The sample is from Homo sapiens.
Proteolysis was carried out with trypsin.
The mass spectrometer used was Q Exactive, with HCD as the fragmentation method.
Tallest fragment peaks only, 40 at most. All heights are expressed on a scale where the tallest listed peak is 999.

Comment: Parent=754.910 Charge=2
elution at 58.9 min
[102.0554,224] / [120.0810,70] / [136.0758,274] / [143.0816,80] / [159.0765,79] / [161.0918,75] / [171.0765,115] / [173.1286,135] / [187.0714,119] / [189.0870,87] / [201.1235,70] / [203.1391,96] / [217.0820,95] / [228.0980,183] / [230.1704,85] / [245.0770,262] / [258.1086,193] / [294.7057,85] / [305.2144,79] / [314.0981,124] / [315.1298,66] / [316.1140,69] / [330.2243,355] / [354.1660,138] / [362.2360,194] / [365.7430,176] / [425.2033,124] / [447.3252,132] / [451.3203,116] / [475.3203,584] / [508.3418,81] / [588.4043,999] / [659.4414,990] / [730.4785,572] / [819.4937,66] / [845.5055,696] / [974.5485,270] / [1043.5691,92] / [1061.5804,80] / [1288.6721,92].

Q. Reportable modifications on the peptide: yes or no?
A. Yes, report a TMTpro tag on the N-terminus.

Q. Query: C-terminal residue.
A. That is alanine (A).

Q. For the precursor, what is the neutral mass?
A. Mass (neutral) 1507.805 Da, computed as (m/z − 1.00728) × 2.

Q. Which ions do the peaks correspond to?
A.
imm E 102.06
internal AA 143.08
internal TG 159.08
internal ST-28 161.09
internal ST-18 171.08
internal SI-28 173.13
internal AD 187.07
internal ST 189.09
internal SI 201.12
y2 203.14
internal ES 217.08
internal DE 245.08
internal AAD 258.11
whole tag 305.21
internal ADE 316.11
b1 362.24
a2 447.33
b2 475.32
b3 588.40
b4 659.44
b5 730.48
b6 845.51
b7 974.55
b8-18 1043.57
b8 1061.58
b11-18 1288.67

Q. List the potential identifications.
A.
- [+304.2071]-GILAADESTGSIA, very high

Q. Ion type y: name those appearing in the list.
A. y2.

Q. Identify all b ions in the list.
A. b1, b2, b3, b4, b5, b6, b7 and b8.